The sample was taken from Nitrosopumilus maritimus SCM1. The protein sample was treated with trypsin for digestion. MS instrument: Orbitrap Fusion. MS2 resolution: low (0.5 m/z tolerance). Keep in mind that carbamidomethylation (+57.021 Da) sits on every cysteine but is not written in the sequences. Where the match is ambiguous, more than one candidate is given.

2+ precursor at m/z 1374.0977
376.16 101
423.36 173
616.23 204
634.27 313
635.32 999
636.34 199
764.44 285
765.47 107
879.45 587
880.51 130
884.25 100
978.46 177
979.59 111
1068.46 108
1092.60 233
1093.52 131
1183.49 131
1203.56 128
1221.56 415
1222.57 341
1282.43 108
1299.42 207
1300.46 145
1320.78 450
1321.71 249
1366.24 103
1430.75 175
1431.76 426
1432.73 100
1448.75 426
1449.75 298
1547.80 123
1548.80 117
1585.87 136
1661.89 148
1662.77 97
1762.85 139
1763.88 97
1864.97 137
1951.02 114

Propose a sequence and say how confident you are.
  SDDGGSDYSTTNVQVENVDEPDYLK (prob. 0.99)

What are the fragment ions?
y3 423.36
b7-H2O 616.23
b7 634.27
y5 635.32
y5 M+1 636.34
y6 764.44
y6 M+1 765.47
y7 879.45
y7 M+1 880.51
b9 884.25
y8 978.46
y8 M+1 979.59
b11-H2O 1068.46
y9 1092.60
y9 M+1 1093.52
b12-NH3 1183.49
y10-H2O 1203.56
y10 1221.56
y10 M+1 1222.57
b13-NH3 1282.43
b13 1299.42
b13 M+1 1300.46
y11 1320.78
y11 M+1 1321.71
y12-H2O 1430.75
y12-NH3 1431.76
y12-NH3 M+1 1432.73
y12 1448.75
y12 M+1 1449.75
y13 1547.80
y13 M+1 1548.80
y14 1661.89
y14 M+1 1662.77
y15 1762.85
y15 M+1 1763.88
y17 1951.02